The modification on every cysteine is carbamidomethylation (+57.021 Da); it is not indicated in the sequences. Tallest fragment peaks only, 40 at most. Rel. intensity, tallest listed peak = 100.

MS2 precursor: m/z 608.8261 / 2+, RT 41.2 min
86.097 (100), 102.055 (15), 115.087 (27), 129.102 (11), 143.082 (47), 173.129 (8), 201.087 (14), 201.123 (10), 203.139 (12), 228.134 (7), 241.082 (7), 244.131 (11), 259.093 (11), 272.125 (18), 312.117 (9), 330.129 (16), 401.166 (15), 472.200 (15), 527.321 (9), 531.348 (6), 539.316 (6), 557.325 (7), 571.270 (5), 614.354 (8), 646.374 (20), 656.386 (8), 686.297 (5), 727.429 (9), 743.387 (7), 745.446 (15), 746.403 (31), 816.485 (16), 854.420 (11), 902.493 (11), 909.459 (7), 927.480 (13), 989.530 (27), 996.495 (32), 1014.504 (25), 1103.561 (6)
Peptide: AAEEAVDKLSIA (confidence 0.99)
Modified residues: none
Theoretical neutral mass: 1215.6347 Da
Error: +2.4 ppm
Cleavages seen: 8 of 11
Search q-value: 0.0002
Protein: Aspartate--tRNA ligase, cytoplasmic (SMACR_00193, A0A8S9A0Y6)
Location: 233-244
Species: Sordaria macrospora
Precursor neutral mass: 1215.638 Da
Assigned peaks:
immonium L/I: 86.097
immonium E: 102.055
a2+: 115.087
b2+: 143.082
internal LS-CO: 173.129
internal AE: 201.087
internal LS: 201.123
y2+: 203.139
internal EE-H2O: 241.082
a3+: 244.131
internal EE: 259.093
b3+: 272.125
internal AEE-H2O: 312.117
internal AEE: 330.129
b4+: 401.166
b5+: 472.200
y5+: 531.348
b6+: 571.270
y6+: 646.374
b7+: 686.297
y7-H2O+: 727.429
y7+: 745.446
y8+: 816.485
b9-H2O+: 909.459
b9+: 927.480
b10-H2O+: 996.495
b10+: 1014.504

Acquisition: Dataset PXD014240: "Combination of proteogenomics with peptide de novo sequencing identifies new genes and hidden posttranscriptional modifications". The sample was obtained from Sordaria macrospora. enzyme=trypsin.